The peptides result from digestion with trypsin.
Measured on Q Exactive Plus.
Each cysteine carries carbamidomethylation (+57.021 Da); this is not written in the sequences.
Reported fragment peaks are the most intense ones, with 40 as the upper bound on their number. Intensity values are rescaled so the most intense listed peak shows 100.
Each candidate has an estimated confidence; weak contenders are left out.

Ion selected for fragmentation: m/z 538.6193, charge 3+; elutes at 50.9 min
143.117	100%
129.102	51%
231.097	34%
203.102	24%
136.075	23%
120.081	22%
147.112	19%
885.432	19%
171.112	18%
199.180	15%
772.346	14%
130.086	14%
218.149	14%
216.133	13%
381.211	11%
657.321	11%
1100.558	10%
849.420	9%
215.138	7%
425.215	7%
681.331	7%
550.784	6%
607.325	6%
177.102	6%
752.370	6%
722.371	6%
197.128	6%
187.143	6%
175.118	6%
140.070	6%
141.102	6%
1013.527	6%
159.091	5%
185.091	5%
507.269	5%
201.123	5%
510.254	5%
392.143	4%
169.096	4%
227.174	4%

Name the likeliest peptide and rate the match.
GITELSKLDFEYAK (0.99)

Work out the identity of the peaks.
- y1, 147.112
- y2, 218.149
- y3, 381.211
- y4, 510.254
- y5, 657.321
- y6, 772.346
- y7, 885.432
- y8, 1013.527
- y8++, 507.269
- y9, 1100.558
- y9++, 550.784
- y10++, 607.325
- y12++, 722.371
- b2, 171.112
- y1-H2O, 129.102
- y1-NH3, 130.086
- y2-NH3, 201.123
- a2, 143.117
- IT-CO internal, 187.143
- IT-H2O internal, 197.128
- TE-CO internal, 203.102
- IT internal, 215.138
- SK internal, 216.133
- TE internal, 231.097
- DFE internal, 392.143
- immonium F, 120.081
- immonium Y, 136.075

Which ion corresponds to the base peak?
The peak at m/z 143.117 is the ion a2, which here means the first 2 residues (GI), charge 1+, minus CO.

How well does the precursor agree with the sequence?
The calculated m/z is 538.6189, so the error is +0.8 ppm.